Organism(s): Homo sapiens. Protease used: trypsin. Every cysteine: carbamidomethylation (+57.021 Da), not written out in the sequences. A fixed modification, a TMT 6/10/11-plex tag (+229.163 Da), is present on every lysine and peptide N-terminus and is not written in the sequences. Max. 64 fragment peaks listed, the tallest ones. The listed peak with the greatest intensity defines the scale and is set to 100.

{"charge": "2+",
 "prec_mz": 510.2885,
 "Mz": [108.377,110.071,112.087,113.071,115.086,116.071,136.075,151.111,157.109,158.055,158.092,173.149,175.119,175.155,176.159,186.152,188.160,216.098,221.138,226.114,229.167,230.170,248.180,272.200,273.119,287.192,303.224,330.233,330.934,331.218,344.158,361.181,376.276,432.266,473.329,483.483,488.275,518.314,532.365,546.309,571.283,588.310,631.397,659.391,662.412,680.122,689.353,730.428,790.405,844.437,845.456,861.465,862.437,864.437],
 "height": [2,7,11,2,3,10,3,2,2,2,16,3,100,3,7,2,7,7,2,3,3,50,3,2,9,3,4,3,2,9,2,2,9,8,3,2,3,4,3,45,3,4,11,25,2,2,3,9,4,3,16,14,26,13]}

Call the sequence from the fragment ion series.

Precursor m/z = 510.2885, charge = 2+, neutral mass = 1018.562 Da.

y ions read from the C-terminal end; the starting point is water plus a proton (19.018):
y1 175.119: +156.101 = R
y 361.181: +186.062 = a gap consistent with W, or A + D, or E + G
y 588.310: +227.129 = a gap consistent with A + R, or L/I + N, or Q + V
y 689.353: +101.043 = T
Delta mass, final y ion to intact peptide (MH+): 330.22 = T with the terminal +229.16

b-ion ladder, read starting at the N-terminus, from a single proton (1.007):
b1 331.218: +330.211 = T with the terminal +229.16
b2 432.266: +101.048 = T
b3 546.309: +114.043 = N
b4 659.391: +113.082 = L/I
b5 730.428: +71.037 = A
b6 845.456: +115.028 = D
Whole peptide (MH+, less water) minus the last b ion: 156.10 = R

Matched peptide: TTNLADR. Calculated mass: 1018.561 Da. The steps do not tell L from I, so the letters chosen there are not shown by the ladders.

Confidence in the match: 98%
Fragment assignments: y1 (175.119); y3 (361.181); y5 (588.310); y6 (689.353); b1 (331.218); b2 (432.266); b3 (546.309); b4 (659.391); b5 (730.428); b6 (845.456); y1-H2O (157.109); y1-NH3 (158.092); y2-NH3 (273.119); y3-NH3 (344.158); y5-NH3 (571.283); a1 (303.224); a3 (518.314); a4 (631.397); int(TN) (216.098); R-NH3 immonium (112.087); intact tag (230.170)